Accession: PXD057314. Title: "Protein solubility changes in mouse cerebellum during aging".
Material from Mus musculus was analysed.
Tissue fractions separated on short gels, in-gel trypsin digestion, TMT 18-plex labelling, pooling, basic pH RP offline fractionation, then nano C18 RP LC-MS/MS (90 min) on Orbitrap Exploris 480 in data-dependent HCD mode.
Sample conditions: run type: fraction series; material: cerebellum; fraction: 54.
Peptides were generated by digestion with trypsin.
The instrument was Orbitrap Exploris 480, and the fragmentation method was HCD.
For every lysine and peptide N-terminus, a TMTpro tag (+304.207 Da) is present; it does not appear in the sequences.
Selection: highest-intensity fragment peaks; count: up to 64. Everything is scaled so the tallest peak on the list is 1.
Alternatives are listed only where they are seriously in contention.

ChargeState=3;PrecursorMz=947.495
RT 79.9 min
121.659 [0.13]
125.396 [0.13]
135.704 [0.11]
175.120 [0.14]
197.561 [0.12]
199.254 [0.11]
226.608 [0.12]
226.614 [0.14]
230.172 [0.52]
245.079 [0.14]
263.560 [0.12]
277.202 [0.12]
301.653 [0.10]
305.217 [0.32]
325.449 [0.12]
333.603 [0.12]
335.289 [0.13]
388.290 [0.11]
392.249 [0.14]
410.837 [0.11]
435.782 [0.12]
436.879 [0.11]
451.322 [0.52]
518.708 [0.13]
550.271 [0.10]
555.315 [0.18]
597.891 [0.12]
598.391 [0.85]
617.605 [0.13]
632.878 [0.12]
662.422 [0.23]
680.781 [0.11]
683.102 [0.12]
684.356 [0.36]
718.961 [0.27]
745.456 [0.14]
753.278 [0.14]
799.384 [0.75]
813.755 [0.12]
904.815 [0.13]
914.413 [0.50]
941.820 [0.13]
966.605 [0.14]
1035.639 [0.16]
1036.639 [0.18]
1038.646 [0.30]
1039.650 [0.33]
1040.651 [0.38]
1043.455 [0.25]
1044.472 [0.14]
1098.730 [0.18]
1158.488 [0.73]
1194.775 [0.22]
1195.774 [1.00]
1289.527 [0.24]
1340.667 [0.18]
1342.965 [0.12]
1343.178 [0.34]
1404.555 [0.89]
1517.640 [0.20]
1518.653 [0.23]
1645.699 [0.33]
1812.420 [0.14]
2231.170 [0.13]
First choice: SYEDDEDMDLQPSKQK 0.99
Mods: only the fixed ones
Bond coverage: 13 of 15
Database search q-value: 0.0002
Taxon: Mus musculus
Observed mass: 2839.463 Da
Residues the ladder does not order: S13-Q15
Peak assignments:
mz,ion
245.079,internal-ED
305.217,tag ion
392.249,b1
451.322,y1
555.315,b2
598.391,y5^2
662.422,y6^2
684.356,b3
718.961,y7^2
745.456,internal-QPSK
799.384,b4
914.413,b5
941.820,p-NH3^3
1043.455,b6
1098.730,y4
1158.488,b7
1195.774,y5
1289.527,b8
1404.555,b9
1517.640,b10
1518.653,b10 13C
1645.699,b11